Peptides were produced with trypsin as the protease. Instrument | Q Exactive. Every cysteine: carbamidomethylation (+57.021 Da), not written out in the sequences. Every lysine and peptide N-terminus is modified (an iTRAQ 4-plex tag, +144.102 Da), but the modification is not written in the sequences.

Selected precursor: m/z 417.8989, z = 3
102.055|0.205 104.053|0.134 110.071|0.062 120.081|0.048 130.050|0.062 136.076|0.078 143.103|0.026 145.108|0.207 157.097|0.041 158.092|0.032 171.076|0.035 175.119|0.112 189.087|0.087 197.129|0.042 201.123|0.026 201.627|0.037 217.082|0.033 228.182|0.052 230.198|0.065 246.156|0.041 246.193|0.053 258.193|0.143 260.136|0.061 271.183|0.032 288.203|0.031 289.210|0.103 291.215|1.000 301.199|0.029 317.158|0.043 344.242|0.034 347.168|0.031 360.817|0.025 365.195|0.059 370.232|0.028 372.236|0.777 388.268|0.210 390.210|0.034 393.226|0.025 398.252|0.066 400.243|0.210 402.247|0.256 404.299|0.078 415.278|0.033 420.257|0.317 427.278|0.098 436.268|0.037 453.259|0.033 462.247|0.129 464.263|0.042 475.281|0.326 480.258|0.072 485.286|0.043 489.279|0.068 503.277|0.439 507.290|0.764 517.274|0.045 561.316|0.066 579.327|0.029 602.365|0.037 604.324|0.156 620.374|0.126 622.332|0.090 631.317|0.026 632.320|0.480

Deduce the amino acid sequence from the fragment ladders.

From precursor m/z 417.8989 and charge 3+, the neutral mass comes to 1250.675 Da.

y ions, from the C-terminus, starting at water plus a proton (19.018):
y1 291.215: +272.197 = K(+144.10)
y2 420.257: +129.042 = E
y3 507.290: +87.033 = S
y4 620.374: +113.084 = L/I
Remainder from the last y ion to MH+: 631.31 = unidentified residues

b-ion series, N-terminus onward, starting at 1.007 (a proton):
b1 258.193: +257.186 = L/I with the terminal +144.10
b2 372.236: +114.043 = N
b3 503.277: +131.041 = M
b4 632.320: +129.043 = E

Result: LNMELSEK, 1250.678 Da (calculated). The ladders do not distinguish L from I.

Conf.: 0.99
Fragment assignments: 102.055 is immonium E | 104.053 is immonium M | 145.108 is intact tag | 189.087 is int. SE-CO | 201.123 is int. LS | 201.627 is y2-H2O 2+ | 217.082 is int. SE | 230.198 is a1 | 258.193 is b1 | 291.215 is y1 | 344.242 is a2 | 372.236 is b2 | 402.247 is y2-H2O | 420.257 is y2 | 475.281 is a3 | 489.279 is y3-H2O | 503.277 is b3 | 507.290 is y3 | 602.365 is y4-H2O | 604.324 is a4 | 620.374 is y4 | 632.320 is b4